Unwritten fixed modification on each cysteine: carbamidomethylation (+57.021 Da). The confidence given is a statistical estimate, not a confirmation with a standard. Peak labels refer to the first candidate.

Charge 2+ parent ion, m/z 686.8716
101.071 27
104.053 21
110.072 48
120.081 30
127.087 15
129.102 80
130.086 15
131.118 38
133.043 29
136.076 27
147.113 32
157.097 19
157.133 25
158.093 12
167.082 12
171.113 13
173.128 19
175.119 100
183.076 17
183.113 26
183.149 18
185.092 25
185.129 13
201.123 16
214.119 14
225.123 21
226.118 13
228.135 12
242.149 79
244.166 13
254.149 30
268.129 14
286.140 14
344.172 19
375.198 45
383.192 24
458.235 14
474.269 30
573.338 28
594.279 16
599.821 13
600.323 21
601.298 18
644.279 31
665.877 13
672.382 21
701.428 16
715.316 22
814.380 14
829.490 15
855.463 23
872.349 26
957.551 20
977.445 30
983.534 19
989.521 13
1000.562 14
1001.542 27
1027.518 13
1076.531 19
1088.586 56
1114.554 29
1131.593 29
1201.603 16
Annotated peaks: nothing assigned
Shortlist: no confident match
Observed mass: 1371.729 Da

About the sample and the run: Source organism: Dreissena polymorpha. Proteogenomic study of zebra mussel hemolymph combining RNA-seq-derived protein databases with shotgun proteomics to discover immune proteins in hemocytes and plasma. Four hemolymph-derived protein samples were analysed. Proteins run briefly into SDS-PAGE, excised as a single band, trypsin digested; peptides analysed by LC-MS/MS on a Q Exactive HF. Cleaved with trypsin.